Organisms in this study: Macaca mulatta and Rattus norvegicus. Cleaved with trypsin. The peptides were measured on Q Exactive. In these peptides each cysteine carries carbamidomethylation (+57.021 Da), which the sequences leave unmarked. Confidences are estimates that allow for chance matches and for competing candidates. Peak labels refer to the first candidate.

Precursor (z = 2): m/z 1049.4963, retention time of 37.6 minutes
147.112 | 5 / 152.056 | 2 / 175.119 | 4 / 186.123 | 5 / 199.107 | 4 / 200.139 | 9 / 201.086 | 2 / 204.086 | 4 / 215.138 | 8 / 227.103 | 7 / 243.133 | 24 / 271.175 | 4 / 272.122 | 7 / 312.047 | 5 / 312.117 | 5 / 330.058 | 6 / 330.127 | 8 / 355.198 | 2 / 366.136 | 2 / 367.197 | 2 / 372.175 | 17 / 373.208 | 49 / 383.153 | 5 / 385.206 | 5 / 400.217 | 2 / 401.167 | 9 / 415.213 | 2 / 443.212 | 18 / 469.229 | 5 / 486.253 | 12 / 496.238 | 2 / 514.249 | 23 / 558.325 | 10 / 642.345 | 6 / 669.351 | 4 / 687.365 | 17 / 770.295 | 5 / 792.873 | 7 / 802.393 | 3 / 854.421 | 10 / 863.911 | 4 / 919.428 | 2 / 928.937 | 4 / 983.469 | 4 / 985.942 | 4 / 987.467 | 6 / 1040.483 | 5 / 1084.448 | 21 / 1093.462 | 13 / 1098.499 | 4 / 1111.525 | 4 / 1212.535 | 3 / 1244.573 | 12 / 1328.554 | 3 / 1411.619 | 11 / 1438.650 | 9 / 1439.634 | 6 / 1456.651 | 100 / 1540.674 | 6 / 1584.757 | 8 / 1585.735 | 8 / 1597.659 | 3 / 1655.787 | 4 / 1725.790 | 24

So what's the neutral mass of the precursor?
2096.978 Da = 2 × (m/z − 1.00728).

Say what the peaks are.
mz,ion
147.112,y1
186.123,internal GK
199.107,internal PE-CO
200.139,internal AK
201.086,internal EA
215.138,a2
227.103,internal PE
243.133,b2
271.175,internal AAK
272.122,internal EAA
312.117,internal EEA-H2O
330.127,internal EEA
355.198,y3-H2O
372.175,b3
373.208,y3
400.217,internal EAAK
401.167,internal EEAA
443.212,b4
486.253,a5
496.238,b5-H2O
514.249,b5
558.325,y5
642.345,b6
669.351,y6-H2O
687.365,y6
792.873,y14++
802.393,y7
854.421,b8
863.911,y16++
919.428,y17-H2O++
983.469,b9
987.467,y9
1040.483,parent-H2O++
1098.499,y10-NH3
1111.525,b10
1244.573,y11
1411.619,b13
1438.650,y13-H2O
1439.634,y13-NH3
1456.651,y13
1540.674,b14
1584.757,y14
1655.787,y15
1725.790,b16

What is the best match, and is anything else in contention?
LEEAAKPDEQGQDEGKPEK
How sure: 99%

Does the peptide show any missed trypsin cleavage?
No, none.

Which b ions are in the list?
b2, b3, b4, b5, b6, b8, b9, b10, b13, b14 and b16.

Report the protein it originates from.
Transcription elongation factor A like 3 (Tceal6, M0RBL8, Rattus norvegicus), residues 48 to 66.

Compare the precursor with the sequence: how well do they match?
The m/z calculates to 1049.5004, so the error is -3.9 ppm.